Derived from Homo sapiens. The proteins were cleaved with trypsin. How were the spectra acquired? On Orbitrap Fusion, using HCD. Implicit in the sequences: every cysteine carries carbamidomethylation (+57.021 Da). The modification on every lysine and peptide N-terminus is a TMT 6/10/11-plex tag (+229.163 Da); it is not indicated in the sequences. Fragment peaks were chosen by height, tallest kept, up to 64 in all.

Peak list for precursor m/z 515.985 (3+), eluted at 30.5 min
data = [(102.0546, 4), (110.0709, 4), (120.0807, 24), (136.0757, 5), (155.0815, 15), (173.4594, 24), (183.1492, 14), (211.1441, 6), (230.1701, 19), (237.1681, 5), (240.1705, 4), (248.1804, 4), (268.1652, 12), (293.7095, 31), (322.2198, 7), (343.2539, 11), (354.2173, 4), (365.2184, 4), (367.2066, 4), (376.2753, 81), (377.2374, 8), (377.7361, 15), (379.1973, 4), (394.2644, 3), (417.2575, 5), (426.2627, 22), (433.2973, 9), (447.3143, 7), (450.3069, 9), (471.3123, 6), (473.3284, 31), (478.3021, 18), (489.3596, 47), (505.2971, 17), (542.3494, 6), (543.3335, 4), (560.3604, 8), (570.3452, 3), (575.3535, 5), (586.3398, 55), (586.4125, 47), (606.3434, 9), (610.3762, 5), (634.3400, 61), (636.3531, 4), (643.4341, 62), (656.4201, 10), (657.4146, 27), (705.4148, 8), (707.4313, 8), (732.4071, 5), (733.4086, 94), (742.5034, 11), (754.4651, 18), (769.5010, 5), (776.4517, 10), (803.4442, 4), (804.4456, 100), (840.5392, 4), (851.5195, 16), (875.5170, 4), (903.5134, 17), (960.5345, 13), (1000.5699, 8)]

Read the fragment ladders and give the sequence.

The 3+ precursor at m/z 515.985 corresponds to a neutral mass of 1544.933 Da.

y series read C-terminus first; origin at water plus a proton (19.018):
y1 376.2753: +357.2575 = K(+229.16)
y2 489.3596: +113.0843 = L/I
y3 586.4125: +97.0529 = P
y4 643.4341: +57.0216 = G
y5 742.5034: +99.0693 = V
Last y ion to MH+: 803.44 = a gap (residues unknown)

b series | from N-terminus | start H+ (1.007):
b1 343.2539: +342.2466 = L/I with the terminal +229.16
b2 471.3123: +128.0584 = Q
b3 586.3398: +115.0275 = D
b4 733.4086: +147.0688 = F
b5 804.4456: +71.0370 = A
b6 903.5134: +99.0678 = V
b7 960.5345: +57.0211 = G
Mass difference, last b ion to MH+ minus H2O: 567.40 = a gap (residues unknown)

The spectrum matches LQDFAVGPLK, whose calculated mass is 1544.933 Da. The masses do not tell L from I, so that choice is not read from the ladders.

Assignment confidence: 99%
Identified fragments:
b5: 804.4456
b4: 733.4086
y1: 376.2753
y4: 643.4341
b3: 586.3398
y2: 489.3596
y3: 586.4125
y3^2: 293.7095
imm(F): 120.0807
tag ion: 230.1701
b6: 903.5134
GP internal: 155.0815
PL-CO internal: 183.1492
b7: 960.5345
GPL internal: 268.1652
y5: 742.5034
b1: 343.2539
a5: 776.4517
a4: 705.4148
y4^2: 322.2198
b2: 471.3123
PL internal: 211.1441
a6: 875.5170